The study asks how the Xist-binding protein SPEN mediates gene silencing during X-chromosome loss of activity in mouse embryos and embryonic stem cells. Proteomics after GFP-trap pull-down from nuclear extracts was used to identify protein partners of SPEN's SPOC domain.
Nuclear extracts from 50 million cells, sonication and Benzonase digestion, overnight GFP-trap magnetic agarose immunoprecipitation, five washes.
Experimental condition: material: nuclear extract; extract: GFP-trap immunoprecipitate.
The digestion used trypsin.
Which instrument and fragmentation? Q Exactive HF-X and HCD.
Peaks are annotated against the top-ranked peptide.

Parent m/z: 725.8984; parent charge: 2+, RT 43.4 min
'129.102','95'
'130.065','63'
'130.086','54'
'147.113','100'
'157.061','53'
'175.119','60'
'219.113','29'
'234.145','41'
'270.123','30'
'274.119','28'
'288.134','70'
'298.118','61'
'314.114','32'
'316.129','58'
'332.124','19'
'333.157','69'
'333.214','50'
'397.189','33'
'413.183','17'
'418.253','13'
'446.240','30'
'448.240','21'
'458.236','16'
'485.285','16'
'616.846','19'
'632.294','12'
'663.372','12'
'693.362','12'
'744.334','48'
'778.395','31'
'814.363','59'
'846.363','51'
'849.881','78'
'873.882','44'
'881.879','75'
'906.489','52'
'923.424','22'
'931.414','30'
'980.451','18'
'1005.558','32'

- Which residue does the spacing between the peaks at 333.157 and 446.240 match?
  The gap comes to 113.083. The residue that fits is leucine or isoleucine (L/I), residue mass 113.084.

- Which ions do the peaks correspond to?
  147.11 is y1, 234.15 is y2, 663.37 is y7, 778.40 is y8, 906.49 is y9, 1005.56 is y10, 616.85 is y12^2+, 219.11 is b2, 333.16 is b3, 446.24 is b4, 129.10 is y1-H2O, 130.09 is y1-NH3, 316.13 is b3-NH3

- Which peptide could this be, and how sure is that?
    AFNLVKDSATGLSK [99%]

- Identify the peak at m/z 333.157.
  The ion b3 gives the peak at m/z 333.157; it corresponds to the first 3 residues (AFN), charge 1+.

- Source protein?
  Splicing factor U2AF 65 kDa subunit (U2af2, P26369), residues 287 to 300.